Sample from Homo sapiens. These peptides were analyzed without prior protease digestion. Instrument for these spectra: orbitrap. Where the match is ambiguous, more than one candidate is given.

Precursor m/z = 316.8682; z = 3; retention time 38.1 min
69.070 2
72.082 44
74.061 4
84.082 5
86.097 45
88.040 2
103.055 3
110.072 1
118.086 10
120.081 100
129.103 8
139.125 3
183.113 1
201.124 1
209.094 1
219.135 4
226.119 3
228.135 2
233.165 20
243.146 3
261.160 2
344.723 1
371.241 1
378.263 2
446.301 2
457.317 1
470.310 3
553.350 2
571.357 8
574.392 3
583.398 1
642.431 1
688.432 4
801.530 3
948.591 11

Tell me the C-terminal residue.
Valine (V).

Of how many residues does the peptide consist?
Residues: 8.

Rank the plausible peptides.
FINKKVTV
P(correct): 98%

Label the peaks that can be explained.
120.081	F immonium
86.097	L/I immonium
72.082	V immonium
233.165	a2
948.591	p
118.086	y1
84.082	K-17 immonium
688.432	y6
74.061	T immonium
219.135	y2
574.392	y5
243.146	b2-18
801.530	y7
470.310	int(NKKV)
446.301	y4
261.160	b2
228.135	int(IN)
457.317	int(KKVT)
371.241	int(NKK)
344.723	y6^2
201.124	y2-18

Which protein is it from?
SH3 domain-binding protein 4 (SH3BP4, Q9P0V3), residues 469 to 476.

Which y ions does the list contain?
y1, y2, y4, y5, y6 and y7.

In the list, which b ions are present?
b2.

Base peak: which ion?
m/z 120.081 = F immonium; the immonium ion of phenylalanine.